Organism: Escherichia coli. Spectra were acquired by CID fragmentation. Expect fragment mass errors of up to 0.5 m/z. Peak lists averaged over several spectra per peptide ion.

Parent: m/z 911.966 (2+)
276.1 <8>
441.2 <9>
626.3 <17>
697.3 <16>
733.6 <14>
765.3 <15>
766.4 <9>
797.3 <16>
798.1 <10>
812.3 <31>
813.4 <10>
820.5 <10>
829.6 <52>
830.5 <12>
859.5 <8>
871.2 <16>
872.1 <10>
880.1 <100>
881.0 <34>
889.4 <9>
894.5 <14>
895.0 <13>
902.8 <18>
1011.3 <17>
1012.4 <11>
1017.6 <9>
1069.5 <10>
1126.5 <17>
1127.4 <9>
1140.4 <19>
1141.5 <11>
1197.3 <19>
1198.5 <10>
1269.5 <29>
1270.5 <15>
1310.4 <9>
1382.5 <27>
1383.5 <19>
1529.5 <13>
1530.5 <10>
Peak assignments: y2-H2O (276.1) | y3 (441.2) | b6 (626.3) | b7 (697.3) | b14^2 (765.3) | b8 (812.3) | b8 iso1 (813.4) | b15^2 (829.6) | precursor-H2O^2 (902.8) | y8 (1011.3) | y8 iso1 (1012.4) | b10 (1069.5) | y9 (1126.5) | y9 iso1 (1127.4) | b11 (1140.4) | b11 iso1 (1141.5) | y10 (1197.3) | y10 iso1 (1198.5) | b12 (1269.5) | b12 iso1 (1270.5) | y11 (1310.4) | b13 (1382.5) | b13 iso1 (1383.5) | b14 (1529.5) | b14 iso1 (1530.5)
Leading candidate: KIEAALADKEAELM(ox)QF (confident)
Chemical formula: C80H131N19O27S
Share of listed intensity explained: 60%
Bond coverage: 10 of 15
From protein: Ribosome-recycling factor (frr, P0A805)